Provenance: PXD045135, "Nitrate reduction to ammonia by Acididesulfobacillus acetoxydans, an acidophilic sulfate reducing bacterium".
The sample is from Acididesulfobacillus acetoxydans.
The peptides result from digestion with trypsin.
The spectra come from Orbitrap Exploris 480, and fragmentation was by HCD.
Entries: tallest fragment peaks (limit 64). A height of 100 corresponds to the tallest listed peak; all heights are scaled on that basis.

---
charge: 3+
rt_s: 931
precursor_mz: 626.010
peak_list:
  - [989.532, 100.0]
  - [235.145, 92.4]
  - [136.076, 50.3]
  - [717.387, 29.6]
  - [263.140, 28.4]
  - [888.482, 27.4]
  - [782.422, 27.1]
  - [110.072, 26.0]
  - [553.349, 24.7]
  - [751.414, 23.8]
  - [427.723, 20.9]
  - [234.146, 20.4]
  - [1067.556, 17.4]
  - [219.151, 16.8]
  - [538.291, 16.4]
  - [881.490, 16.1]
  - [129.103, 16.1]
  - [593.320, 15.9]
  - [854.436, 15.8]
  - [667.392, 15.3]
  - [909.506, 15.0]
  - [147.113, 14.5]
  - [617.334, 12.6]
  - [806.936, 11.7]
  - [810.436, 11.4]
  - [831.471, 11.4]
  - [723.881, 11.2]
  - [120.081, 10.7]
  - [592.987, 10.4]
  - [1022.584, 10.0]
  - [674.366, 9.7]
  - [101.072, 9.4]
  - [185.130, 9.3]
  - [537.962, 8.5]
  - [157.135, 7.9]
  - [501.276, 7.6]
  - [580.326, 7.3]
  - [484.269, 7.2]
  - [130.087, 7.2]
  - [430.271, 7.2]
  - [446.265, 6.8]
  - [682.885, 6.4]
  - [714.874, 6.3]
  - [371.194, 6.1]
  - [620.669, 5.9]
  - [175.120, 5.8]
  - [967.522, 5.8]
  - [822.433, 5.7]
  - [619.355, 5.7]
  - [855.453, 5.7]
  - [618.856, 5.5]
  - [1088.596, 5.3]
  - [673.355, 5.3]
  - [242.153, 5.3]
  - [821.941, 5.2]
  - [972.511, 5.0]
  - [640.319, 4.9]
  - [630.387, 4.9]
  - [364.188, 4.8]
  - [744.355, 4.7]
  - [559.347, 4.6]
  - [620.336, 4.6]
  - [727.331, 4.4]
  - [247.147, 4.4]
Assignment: VFQHQGLVLHGETPVSK
Estimated probability: 99%
Alternatives: nothing close
Modifications: none; Molecular formula: C85H134N24O24; Monoisotopic mass: 1875.0003 Da; Bonds covered: 13 of 16; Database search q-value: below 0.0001; Protein: Helicase SWF/SNF-related protein (DEACI_1878, A0A8S0Y2V0); Location: 759-775; Organism: Acididesulfobacillus acetoxydans
Fragment annotation: y1 (147.11), y2 (234.15), y4 (430.27), y7 (717.39), y8 (854.44), y8++ (427.72), y9 (967.52), y9++ (484.27), y12++ (618.86), y13++ (682.89), y14++ (751.41), y14+++ (501.28), y16+++ (592.99), b2 (247.15), b5 (640.32), b7 (810.44), b8 (909.51), b9 (1022.58), b10++ (580.33), b12++ (673.36), b13++ (723.88), b15++ (821.94), y1-H2O (129.10), y1-NH3 (130.09), y13-NH3++ (674.37), y15-NH3++ (806.94), b13-H2O++ (714.87), a2 (219.15), prec-NH3+++ (620.34), immonium Q (101.07), immonium H (110.07), immonium F (120.08), y16+++ isotope (593.32), y12++ isotope (619.36), prec-NH3+++ isotope (620.67)
Probable co-eluting peptide: LAGEVDNPPLAR, charge 2, m/z 626.35; its peaks: y1 (175.12), b2 (185.13), b3 (242.15), b4 (371.19), y5 (553.35), y6 (667.39), y7 (782.42), y8 (881.49), y10 (1067.56)